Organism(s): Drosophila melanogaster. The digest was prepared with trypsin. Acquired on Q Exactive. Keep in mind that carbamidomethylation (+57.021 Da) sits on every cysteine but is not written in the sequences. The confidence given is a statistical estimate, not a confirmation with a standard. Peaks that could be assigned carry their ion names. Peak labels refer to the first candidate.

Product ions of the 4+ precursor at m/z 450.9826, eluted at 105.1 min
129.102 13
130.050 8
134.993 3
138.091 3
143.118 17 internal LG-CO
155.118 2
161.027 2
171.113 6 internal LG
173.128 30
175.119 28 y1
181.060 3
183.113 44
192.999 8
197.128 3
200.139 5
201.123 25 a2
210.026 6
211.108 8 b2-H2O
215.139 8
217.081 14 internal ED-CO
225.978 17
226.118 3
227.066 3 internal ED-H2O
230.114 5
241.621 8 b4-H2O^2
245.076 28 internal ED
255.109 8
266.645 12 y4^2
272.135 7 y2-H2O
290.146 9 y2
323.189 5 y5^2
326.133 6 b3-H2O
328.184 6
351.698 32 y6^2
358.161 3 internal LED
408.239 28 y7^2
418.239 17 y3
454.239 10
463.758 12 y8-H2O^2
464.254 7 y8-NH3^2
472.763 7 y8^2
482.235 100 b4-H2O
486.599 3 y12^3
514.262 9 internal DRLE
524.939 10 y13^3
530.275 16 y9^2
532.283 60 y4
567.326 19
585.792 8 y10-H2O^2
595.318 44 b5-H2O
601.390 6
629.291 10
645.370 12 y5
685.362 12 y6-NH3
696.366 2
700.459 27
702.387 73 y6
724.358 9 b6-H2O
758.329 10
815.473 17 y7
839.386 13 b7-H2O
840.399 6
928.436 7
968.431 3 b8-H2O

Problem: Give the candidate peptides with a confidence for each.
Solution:
- EVDRLEDELGINKDR | very strong, 99%